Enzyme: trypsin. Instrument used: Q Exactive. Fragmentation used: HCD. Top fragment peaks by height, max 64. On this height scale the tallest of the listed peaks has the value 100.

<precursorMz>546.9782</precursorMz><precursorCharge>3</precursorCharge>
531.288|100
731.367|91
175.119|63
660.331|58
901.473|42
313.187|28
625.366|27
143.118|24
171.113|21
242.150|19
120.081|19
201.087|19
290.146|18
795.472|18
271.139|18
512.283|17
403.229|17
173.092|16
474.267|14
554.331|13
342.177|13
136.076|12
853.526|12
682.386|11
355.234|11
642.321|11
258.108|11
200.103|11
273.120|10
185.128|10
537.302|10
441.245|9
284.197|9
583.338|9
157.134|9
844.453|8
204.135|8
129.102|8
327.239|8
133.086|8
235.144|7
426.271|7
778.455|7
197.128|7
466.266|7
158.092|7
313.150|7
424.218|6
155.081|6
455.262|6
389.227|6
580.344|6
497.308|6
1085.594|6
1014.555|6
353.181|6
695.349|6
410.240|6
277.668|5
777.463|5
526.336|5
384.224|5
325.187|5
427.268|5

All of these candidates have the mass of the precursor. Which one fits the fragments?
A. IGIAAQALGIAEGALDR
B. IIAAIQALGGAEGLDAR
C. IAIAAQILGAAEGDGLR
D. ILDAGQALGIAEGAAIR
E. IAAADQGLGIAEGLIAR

A, sequence IGIAAQALGIAEGALDR. b and y ion matches: 18 for A, 5 for B, 2 for C, 1 for D and 2 for E.

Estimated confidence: 99%
Annotated peaks: 143.118 -> a2; 157.134 -> IA-CO internal; 158.092 -> y1-NH3; 171.113 -> b2; 173.092 -> AE-CO internal; 175.119 -> y1; 185.128 -> IA internal; 200.103 -> AQ internal; 201.087 -> AE internal; 242.150 -> GIA internal; 258.108 -> AEG internal; 271.139 -> AAQ internal; 273.120 -> y2-NH3; 284.197 -> b3; 290.146 -> y2; 313.187 -> QAL internal; 327.239 -> a4; 342.177 -> AAQA internal; 355.234 -> b4; 384.224 -> IAAQ internal; 403.229 -> y3; 426.271 -> b5; 474.267 -> y4; 526.336 -> a6; 531.288 -> y5; 537.302 -> b6-NH3; 554.331 -> b6; 625.366 -> b7; 642.321 -> y6-H2O; 660.331 -> y6; 731.367 -> y7; 777.463 -> b9-H2O; 795.472 -> b9; 844.453 -> y8; 901.473 -> y9; 1014.555 -> y10; 1085.594 -> y11